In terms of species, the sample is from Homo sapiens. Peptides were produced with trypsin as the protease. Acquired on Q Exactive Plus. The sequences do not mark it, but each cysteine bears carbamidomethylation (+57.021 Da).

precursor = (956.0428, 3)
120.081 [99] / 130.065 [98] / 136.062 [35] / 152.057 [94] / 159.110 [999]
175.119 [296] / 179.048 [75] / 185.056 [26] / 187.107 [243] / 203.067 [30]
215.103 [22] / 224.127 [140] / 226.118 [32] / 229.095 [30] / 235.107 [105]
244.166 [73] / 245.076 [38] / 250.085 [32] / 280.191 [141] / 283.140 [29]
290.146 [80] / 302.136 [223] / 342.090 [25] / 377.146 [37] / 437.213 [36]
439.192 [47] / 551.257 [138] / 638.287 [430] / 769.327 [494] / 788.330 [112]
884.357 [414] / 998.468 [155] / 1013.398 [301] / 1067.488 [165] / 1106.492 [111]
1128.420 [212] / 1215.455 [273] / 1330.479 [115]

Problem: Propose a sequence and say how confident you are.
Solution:
- SVDFNNWKDWEDDSDEDMSNFDR, probability 99%

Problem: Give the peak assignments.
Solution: 120.08 Imm-F, 159.11 a2, 175.12 y1, 185.06 internal-DS-H2O, 187.11 b2, 203.07 internal-DS, 215.10 internal-VD, 229.10 internal-NN, 245.08 internal-ED, 290.15 y2, 302.14 b3, 377.15 internal-DFN, 437.21 y3, 551.26 y4, 638.29 y5, 769.33 y6, 884.36 y7, 1013.40 y8, 1106.49 b9, 1128.42 y9, 1215.46 y10, 1330.48 y11

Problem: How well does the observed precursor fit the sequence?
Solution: The expected m/z is 956.0438, making the error -1.1 ppm.

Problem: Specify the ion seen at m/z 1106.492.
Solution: For m/z 1106.492, the assignment is b9: the first 9 residues (SVDFNNWKD), charge 1+.

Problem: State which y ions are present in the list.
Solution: y1, y2, y3, y4, y5, y6, y7, y8, y9, y10 and y11.

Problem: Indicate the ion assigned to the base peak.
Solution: The ion at m/z 159.110 is a2, corresponding to the first 2 residues (SV), charge 1+, minus CO.